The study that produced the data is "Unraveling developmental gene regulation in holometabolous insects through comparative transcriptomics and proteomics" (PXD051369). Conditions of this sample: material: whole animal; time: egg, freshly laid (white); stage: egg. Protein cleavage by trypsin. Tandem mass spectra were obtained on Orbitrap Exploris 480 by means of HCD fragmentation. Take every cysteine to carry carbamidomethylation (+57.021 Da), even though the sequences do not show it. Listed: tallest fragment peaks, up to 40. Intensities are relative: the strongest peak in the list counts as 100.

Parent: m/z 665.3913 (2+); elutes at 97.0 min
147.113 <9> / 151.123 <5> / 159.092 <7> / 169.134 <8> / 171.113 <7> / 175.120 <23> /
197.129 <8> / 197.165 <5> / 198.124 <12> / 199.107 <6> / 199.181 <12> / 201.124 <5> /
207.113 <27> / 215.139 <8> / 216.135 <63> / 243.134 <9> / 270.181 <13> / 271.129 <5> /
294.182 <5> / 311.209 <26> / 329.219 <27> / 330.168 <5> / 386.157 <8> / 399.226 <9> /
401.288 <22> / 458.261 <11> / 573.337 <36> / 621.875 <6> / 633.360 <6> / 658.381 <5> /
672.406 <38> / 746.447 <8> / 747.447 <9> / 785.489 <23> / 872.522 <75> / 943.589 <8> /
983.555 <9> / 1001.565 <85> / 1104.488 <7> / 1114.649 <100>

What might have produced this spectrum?
SKLESLVGDLIR (99%)

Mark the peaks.
m/z 1114.65: y10
m/z 1001.57: y9
m/z 872.52: y8
m/z 216.14: b2
m/z 672.41: y6
m/z 573.34: y5
m/z 329.22: b3
m/z 311.21: b3-H2O
m/z 785.49: y7
m/z 175.12: y1
m/z 401.29: y3
m/z 270.18: int LVG
m/z 198.12: b2-H2O
m/z 458.26: b4
m/z 983.56: y9-H2O
m/z 399.23: b8-NH3^2
m/z 243.13: int LE
m/z 215.14: int LE-CO
m/z 199.11: b2-NH3
m/z 621.88: y11^2
m/z 658.38: b6
m/z 330.17: int LES
m/z 201.12: int SL